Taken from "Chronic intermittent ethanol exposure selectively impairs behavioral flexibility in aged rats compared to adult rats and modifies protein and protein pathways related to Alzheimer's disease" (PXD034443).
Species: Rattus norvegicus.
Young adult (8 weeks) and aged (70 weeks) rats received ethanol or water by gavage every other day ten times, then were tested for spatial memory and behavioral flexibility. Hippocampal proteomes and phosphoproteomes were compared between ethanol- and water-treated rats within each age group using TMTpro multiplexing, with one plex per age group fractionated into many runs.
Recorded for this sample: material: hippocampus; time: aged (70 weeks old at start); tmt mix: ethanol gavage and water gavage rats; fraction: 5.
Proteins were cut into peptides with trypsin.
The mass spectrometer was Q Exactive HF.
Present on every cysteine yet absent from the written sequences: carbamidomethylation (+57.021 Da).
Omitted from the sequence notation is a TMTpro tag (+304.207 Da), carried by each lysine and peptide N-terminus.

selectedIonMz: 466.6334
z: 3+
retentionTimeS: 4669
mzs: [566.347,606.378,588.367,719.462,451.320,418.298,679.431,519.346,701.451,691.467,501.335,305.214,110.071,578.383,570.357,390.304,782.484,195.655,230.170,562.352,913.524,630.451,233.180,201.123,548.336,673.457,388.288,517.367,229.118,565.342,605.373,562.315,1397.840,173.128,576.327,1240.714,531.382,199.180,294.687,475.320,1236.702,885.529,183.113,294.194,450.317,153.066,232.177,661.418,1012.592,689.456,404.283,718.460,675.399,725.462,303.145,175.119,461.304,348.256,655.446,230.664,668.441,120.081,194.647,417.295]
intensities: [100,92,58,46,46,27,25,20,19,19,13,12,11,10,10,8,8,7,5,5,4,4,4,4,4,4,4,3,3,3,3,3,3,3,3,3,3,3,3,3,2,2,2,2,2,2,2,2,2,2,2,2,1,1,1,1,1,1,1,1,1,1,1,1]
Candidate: ITSLLDK - 99%
Mass error: -0.2 ppm
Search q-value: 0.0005
Protein: Kalirin (Kalrn, P97924)
Observed mass: 1396.878 Da
Order taken from the database: none
Assigned peaks: 173.128 [int SL-CO], 183.113 [int SL-H2O], 201.123 [int SL], 229.118 [int LD], 305.214 [cleaved tag], 390.304 [a1], 418.298 [b1], 451.320 [y1], 501.335 [b2-H2O], 519.346 [b2], 548.336 [y2-H2O], 566.347 [y2], 578.383 [a3], 588.367 [b3-H2O], 606.378 [b3], 661.418 [y3-H2O], 679.431 [y3], 691.467 [a4], 701.451 [b4-H2O], 719.462 [b4]